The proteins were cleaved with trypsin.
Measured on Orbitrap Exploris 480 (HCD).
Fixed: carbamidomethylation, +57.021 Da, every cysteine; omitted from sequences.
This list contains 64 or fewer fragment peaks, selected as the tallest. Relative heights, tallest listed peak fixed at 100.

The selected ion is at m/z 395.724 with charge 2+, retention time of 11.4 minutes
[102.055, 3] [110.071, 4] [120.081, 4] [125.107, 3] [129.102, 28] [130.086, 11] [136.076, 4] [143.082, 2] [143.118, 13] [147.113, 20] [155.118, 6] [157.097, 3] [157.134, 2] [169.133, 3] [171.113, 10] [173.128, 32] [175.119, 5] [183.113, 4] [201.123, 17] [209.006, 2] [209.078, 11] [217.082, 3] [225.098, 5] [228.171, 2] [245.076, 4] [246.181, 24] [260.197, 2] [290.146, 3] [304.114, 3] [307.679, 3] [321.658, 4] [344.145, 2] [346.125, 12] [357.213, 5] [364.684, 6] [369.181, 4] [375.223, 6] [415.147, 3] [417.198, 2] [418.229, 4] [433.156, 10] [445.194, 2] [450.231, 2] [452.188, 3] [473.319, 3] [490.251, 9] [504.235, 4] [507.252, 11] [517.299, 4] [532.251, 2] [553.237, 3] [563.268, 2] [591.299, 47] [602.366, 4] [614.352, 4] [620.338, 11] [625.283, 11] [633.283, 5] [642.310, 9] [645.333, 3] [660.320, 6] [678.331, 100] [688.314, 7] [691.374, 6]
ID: VALGSTSR
How sure: 0.90
PTMs: none
Elemental formula: C32H59N11O12
Precursor neutral mass: 789.433 Da
Interpreted peaks:
y1	175.119
y4	450.231
y5	507.252
y6	620.338
y7	691.374
b2	171.113
a2	143.118
Probable co-eluting peptide: LSTDEVK (2+), giving y1 147.113, b2 201.123, y2 246.181, y3 375.223, b4 417.198, y4 490.251, y5 591.299, y6 678.331